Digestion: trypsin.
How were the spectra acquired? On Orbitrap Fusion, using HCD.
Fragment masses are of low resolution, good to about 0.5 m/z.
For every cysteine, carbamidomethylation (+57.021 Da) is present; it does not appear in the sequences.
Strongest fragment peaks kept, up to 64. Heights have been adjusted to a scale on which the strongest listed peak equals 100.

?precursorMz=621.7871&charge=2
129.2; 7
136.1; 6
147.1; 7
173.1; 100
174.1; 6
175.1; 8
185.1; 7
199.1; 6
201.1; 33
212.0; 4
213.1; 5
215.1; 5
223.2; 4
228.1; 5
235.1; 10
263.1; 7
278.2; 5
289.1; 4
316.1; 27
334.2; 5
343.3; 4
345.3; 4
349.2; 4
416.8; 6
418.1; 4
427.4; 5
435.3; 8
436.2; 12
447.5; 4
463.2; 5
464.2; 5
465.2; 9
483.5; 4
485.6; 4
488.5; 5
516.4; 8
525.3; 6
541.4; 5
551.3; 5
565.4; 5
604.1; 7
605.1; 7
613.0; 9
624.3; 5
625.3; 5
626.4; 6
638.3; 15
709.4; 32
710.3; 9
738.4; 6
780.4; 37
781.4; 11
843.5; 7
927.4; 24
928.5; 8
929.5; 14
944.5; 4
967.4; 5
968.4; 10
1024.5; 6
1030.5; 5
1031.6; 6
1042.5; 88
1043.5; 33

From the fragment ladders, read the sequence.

Precursor (2+) at m/z 621.7871: neutral mass 1241.560 Da.

y series from the C-terminal end, starting value H2O + H+ (19.018):
y1 147.1: +128.1 = K/Q
y2 278.2: +131.1 = M
y3 349.2: +71.0 = A
y4 436.2: +87.0 = S
y5 551.3: +115.1 = D
y6 638.3: +87.0 = S
y7 709.4: +71.1 = A
y8 780.4: +71.0 = A
y9 927.4: +147.0 = F
y10 1042.5: +115.1 = D
From the last y ion to the intact peptide (MH+): 200.1 = a gap (could be A + E, or L/I + S, or T + V, in either order)

b ladder as read from the N-terminus, with a proton (1.007) as the base:
b2 201.1: +200.1 = a gap (could be A + E, or L/I + S, or T + V, in either order)
b3 316.1: +115.0 = D
b4 463.2: +147.1 = F

Reading, N- to C-terminus: {200.1}DFAASDSAM(K/Q) (unresolved stretches are given as masses).

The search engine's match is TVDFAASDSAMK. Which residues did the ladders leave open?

200.1: TV, 200.116 by calculation
The whole peptide comes to 1241.560 Da, against 1241.560 measured.

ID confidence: secure, 99%
Marked peaks: 173.1 -> a2, 1042.5 -> y10, 780.4 -> y8, 201.1 -> b2, 1043.5 -> y10 iso1, 709.4 -> y7, 316.1 -> b3, 927.4 -> y9, 638.3 -> y6, 436.2 -> y4, 781.4 -> y8 iso1, 710.3 -> y7 iso1, 613.0 -> parent-H2O^2+, 928.5 -> y9 iso1, 435.3 -> a4, 147.1 -> y1, 129.2 -> y1-H2O, 1024.5 -> y10-H2O, 278.2 -> y2, 464.2 -> y9^2+, 463.2 -> b4, 551.3 -> y5, 349.2 -> y3, 418.1 -> y4-H2O